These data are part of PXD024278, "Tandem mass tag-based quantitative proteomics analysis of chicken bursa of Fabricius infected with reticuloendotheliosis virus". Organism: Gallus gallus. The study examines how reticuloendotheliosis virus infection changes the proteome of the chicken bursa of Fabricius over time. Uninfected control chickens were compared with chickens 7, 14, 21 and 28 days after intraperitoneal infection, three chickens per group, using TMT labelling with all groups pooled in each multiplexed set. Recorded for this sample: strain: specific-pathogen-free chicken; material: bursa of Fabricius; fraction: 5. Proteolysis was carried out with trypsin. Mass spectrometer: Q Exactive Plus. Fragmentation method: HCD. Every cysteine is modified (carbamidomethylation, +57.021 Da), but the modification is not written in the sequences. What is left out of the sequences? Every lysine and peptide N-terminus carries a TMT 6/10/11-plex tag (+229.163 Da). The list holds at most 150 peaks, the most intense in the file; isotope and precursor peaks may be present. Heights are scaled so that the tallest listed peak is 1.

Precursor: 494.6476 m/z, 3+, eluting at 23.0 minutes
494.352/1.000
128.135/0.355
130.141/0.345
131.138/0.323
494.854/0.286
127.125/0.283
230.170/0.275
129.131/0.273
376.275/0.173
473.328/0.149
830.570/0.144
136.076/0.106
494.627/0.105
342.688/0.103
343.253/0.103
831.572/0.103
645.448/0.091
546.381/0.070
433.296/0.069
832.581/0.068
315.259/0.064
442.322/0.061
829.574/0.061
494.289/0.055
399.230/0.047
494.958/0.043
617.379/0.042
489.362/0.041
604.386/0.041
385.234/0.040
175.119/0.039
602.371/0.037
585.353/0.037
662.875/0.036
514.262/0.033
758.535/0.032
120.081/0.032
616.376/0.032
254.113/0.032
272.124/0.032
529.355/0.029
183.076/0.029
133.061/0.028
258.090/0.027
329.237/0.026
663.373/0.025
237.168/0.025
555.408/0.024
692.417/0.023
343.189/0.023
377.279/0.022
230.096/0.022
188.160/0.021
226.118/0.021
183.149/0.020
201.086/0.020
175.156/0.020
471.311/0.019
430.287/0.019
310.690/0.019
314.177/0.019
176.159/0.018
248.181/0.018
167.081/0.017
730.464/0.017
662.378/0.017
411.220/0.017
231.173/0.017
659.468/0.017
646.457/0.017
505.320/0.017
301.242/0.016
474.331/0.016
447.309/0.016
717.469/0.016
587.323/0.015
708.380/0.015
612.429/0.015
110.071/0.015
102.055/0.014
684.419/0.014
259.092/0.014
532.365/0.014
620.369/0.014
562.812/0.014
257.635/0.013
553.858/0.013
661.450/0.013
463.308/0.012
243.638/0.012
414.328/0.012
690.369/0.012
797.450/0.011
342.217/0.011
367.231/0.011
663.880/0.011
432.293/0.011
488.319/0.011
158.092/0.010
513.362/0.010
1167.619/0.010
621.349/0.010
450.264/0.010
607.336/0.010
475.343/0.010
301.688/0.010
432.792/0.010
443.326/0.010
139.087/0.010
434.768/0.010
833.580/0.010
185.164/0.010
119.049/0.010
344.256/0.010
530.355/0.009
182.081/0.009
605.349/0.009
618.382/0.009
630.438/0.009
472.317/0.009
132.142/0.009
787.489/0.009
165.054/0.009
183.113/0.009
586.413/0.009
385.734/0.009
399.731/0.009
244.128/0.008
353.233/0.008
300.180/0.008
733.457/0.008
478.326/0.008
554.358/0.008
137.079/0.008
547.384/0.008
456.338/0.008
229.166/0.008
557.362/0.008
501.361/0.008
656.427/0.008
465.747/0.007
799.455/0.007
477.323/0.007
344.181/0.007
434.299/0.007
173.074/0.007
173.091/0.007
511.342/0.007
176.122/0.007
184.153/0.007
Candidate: M[Oxidation]HLGLVIPK [99%]
Elemental formula: C63[13C]8H122N14[15N]2O15S
Calculated mass: 1480.9205 Da
Matched intensity: 38%
Protein match: Aspartate beta-hydroxylase (ASPH, A0A8V0XMH1)
Species: Gallus gallus
Measured neutral mass: 1480.921 Da
Marked peaks: 376.275 [y1], 473.328 [y2], 237.168 [y2++], 586.413 [y3], 514.262 [b2], 257.635 [b2++], 314.177 [b3++], 342.688 [b4++], 797.450 [b5], 399.230 [b5++], 450.264 [b2-CH4SO], 620.369 [b4-CH4SO], 733.457 [b5-CH4SO], 110.071 [H immonium], 230.170 [intact tag], 127.125 [reporter], 128.135 [reporter], 129.131 [reporter], 130.141 [reporter], 131.138 [reporter], 132.142 [reporter 13C], 231.173 [intact tag 13C], 343.189 [b4++ 13C], 377.279 [y1 13C], 399.731 [b5++ 13C], 474.331 [y2 13C]